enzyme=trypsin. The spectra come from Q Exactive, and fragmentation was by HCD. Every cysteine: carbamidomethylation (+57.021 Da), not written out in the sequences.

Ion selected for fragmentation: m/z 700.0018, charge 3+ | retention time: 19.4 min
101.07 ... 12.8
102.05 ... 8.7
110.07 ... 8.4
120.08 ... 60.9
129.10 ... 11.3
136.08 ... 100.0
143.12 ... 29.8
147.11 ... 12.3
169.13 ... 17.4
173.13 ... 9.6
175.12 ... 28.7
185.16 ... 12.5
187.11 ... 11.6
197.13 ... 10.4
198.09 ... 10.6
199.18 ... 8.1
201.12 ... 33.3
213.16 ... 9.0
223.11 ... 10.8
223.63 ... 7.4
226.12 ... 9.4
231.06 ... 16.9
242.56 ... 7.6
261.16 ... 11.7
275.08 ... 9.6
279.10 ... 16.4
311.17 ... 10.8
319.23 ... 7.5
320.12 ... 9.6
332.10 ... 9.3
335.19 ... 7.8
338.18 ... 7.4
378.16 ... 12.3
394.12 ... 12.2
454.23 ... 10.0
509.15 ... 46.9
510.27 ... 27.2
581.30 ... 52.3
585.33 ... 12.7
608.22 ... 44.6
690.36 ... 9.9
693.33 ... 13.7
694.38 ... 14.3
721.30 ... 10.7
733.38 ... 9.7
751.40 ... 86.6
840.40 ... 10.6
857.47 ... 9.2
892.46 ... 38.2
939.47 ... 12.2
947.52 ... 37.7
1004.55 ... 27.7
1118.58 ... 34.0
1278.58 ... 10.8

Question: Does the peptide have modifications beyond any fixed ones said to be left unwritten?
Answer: No reportable modification.

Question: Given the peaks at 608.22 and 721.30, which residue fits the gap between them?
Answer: Spacing 113.08 -> leucine or isoleucine (L/I), residue mass 113.08.

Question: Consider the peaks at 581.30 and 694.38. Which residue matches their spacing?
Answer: The step is 113.08; leucine or isoleucine (L/I) has residue mass 113.08 and matches it.

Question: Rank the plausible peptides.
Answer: DDYDVIVCGGGPVGLATAYR
Conf.: 99%
Alternative assignments: none

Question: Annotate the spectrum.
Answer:
175.12 y1
338.18 y2
510.27 y4
581.30 y5
694.38 y6
751.40 y7
947.52 y9
1004.55 y10
1118.58 y12
231.06 b2
394.12 b3
509.15 b4
608.22 b5
721.30 b6
733.38 y7-H2O
169.13 PV-CO internal
185.16 VI-CO internal
197.13 PV internal
213.16 VI internal
275.08 CGG internal
279.10 DY internal
311.17 GGPV internal
332.10 CGGG internal
378.16 YDV internal
136.08 immonium Y